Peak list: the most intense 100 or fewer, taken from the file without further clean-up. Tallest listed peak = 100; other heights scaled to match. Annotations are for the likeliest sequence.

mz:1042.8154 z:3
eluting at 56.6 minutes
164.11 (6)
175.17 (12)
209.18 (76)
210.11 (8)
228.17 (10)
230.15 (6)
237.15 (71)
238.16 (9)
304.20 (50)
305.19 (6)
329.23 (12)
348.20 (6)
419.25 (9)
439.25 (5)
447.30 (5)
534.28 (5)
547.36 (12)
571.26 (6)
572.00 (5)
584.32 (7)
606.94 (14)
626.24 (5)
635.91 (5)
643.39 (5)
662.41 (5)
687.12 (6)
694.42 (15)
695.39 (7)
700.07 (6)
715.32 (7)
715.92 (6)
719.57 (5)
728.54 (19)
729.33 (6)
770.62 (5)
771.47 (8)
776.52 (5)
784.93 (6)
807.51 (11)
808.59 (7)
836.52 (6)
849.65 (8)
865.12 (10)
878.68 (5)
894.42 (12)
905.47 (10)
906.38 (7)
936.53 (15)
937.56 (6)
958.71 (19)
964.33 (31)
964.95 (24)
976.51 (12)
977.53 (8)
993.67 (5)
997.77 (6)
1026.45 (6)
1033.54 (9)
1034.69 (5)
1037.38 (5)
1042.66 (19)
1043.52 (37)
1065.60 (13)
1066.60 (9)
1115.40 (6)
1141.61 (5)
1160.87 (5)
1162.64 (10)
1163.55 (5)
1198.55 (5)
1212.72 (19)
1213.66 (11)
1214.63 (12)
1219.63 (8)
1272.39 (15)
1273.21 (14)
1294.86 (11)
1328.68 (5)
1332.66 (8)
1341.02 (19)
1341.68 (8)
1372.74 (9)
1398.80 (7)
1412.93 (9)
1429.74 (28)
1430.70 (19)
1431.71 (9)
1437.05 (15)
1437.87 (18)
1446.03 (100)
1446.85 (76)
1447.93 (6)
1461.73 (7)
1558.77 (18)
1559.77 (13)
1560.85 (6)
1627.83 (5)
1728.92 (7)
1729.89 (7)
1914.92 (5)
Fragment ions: 175.17 y1, 304.20 y2, 419.25 y3, 547.36 y4, 694.42 y5, 807.51 y6, 936.53 y7, 1065.60 y8, 1372.74 y10, 687.12 y10 2+, 1429.74 y11, 715.32 y11 2+, 1558.77 y12, 836.52 y13 2+, 1728.92 y14, 865.12 y14 2+, 993.67 y17 2+, 1272.39 y22 2+, 1341.02 y23 2+, 894.42 y23 3+, 1446.03 y25 2+, 964.33 y25 3+, 237.15 b2, 447.30 b4, 584.32 b5, 1141.61 b10, 1398.80 b13, 728.54 b14 2+, 784.93 b15 2+, 849.65 b16 2+, 1160.87 b21 2+, 719.57 b14-H2O 2+, 209.18 a2, 606.94 b11 2+ or y9 2+, 1212.72 y9 or b11, 695.39 y5 isotope, 808.59 y6 isotope, 937.56 y7 isotope, 1066.60 y8 isotope, 1430.70 y11 isotope, 1559.77 y12 isotope, 1729.89 y14 isotope
Candidates:
  HVPLHGEQNEAGEGLEGC(+57.02)FEELFKDER (confidence 0.99)
Mods: carbamidomethylation on C18; Molecular formula: C134H200N38O47S; Monoisotopic mass: 3125.4149 Da; Matched intensity: 56%; Bond coverage: 17 of 26; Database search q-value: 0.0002; Source protein: Acetyl-CoA carboxylase, putative (Tb08.10K10.720, Q57YR7); Residues: 2140-2166; Species: Trypanosoma brucei

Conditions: The analysed material came from Trypanosoma brucei. Experimental condition: strain: procyclic form 29-13; material: mitochondrial extract; extract: streptavidin pulldown of biotinylated proteins; genotype: RESC6-TurboID, RESC14 RNAi. Enzymatic digestion was performed using trypsin. Mass spectrometer: Orbitrap Fusion Lumos. Fragmentation method: HCD. Low-resolution MS/MS; allow 0.5 m/z on fragment masses.